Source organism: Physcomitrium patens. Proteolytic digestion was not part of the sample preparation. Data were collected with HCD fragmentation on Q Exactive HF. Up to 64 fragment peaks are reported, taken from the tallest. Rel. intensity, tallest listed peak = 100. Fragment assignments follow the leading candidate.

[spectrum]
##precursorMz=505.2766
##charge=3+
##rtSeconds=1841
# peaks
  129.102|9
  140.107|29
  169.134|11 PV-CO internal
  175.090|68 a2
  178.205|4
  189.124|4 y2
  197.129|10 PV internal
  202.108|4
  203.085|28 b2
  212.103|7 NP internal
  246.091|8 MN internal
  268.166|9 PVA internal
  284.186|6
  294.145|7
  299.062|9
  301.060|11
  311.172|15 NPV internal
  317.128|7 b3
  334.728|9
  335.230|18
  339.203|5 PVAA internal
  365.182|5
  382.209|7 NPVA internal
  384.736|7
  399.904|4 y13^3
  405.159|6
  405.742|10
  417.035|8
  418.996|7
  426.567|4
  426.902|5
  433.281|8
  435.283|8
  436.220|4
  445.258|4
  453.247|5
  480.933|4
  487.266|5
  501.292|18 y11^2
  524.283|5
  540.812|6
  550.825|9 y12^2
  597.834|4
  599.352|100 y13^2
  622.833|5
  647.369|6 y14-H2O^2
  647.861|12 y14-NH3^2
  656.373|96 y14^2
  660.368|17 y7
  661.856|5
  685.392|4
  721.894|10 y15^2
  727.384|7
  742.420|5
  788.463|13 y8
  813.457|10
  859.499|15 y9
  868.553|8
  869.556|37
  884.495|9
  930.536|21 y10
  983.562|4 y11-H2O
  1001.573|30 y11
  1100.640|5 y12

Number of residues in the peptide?
Length: 16 residues.

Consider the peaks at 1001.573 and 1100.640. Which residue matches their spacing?
Here the gap is 99.067, a match for valine (V) with its residue mass of 99.068.

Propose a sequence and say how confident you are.
AMNPVAAAKSKAGQAV
Confidence: high
Lower-ranked matches: none in contention